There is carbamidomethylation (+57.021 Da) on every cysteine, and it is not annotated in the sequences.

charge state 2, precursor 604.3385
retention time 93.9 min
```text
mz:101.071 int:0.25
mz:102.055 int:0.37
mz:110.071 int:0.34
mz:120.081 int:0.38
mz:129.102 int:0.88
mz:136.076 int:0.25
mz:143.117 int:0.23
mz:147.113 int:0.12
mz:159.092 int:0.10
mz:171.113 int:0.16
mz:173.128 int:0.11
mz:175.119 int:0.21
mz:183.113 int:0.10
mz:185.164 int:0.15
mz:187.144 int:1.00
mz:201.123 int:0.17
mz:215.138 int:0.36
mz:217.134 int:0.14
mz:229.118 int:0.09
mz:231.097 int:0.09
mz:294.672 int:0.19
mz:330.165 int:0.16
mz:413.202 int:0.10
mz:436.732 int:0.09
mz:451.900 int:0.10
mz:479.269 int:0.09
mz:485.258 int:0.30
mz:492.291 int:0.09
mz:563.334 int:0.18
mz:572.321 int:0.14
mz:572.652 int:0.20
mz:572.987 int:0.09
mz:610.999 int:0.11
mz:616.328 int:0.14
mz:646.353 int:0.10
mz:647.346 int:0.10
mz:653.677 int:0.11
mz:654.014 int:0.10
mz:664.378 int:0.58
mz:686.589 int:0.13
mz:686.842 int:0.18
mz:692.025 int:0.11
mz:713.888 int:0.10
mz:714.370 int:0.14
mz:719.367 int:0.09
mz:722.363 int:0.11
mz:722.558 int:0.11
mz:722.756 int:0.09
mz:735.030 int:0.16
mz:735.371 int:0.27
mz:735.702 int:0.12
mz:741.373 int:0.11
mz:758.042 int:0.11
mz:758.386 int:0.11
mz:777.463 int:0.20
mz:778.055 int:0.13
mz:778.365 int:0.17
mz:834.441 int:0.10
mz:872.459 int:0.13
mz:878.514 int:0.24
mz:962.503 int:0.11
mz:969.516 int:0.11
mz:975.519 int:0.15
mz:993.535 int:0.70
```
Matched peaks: 120.081 is F immonium; 175.119 is y1; 187.144 is a2; 215.138 is b2; 330.165 is b3; 413.202 is b4-H2O; 492.291 is y4; 563.334 is y5; 647.346 is y6-NH3; 664.378 is y6; 777.463 is y7; 878.514 is y8; 975.519 is y9-H2O; 993.535 is y9
Proposed peptide: TLDTLTAFLGR, probability 99%
Modified residues: none | Calculated mass: 1206.6608 Da | Mass error: +1.3 ppm | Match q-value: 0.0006 | Neutral mass: 1206.662 Da | Peptide ends: one end was not made by the enzyme | Residues the ladder does not order: T1-L2, F8-G10

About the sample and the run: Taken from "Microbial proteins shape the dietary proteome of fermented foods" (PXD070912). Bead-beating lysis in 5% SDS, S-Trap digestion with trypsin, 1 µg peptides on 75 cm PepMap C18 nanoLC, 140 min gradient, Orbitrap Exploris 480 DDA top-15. Sample conditions: material: tempeh; extract: SDS lysate, S-Trap tryptic peptides. Cleaved with trypsin. Data were collected with HCD fragmentation on Orbitrap Exploris 480.